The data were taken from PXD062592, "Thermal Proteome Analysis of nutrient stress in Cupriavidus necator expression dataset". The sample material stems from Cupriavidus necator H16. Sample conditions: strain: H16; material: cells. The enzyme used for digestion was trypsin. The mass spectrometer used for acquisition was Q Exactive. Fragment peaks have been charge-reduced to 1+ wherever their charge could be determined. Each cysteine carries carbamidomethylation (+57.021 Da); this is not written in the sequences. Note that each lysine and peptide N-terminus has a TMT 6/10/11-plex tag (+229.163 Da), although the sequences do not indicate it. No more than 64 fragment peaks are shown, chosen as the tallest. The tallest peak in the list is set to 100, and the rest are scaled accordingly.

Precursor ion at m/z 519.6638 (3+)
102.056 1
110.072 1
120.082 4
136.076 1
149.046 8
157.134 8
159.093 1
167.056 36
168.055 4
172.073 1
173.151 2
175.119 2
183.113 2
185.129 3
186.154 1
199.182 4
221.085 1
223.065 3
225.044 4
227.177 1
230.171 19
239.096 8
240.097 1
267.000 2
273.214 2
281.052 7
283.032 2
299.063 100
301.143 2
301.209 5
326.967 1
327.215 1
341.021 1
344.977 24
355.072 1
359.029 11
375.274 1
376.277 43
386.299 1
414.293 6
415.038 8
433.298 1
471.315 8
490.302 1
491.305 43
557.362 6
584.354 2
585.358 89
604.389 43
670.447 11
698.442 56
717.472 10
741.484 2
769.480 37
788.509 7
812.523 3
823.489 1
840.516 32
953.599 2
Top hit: ALGNLAAILDK
Chance of being right: 99%
Close rivals: n/a
Elemental formula: C65[13C]8H127N15[15N]2O19; Monoisotopic mass: 1555.9703 Da; Precursor mass error: -0.5 ppm; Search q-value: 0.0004; Order not fixed by the main ion series: none
Fragment matches:
| m/z | ion |
|---|---|
| 157.134 | LA-CO internal |
| 172.073 | GN internal |
| 185.129 | LA internal |
| 199.182 | IL-CO internal |
| 227.177 | IL internal |
| 230.171 | whole tag |
| 273.214 | a1 |
| 301.209 | b1 |
| 376.277 | y1 |
| 386.299 | a2 |
| 414.293 | b2 |
| 471.315 | b3 |
| 491.305 | y2 |
| 557.362 | a4 |
| 585.358 | b4 |
| 604.389 | y3 |
| 670.447 | a5 |
| 698.442 | b5 |
| 717.472 | y4 |
| 741.484 | a6 |
| 769.480 | b6 |
| 788.509 | y5 |
| 812.523 | a7 |
| 823.489 | b7-NH3 |
| 840.516 | b7 |
| 953.599 | b8 |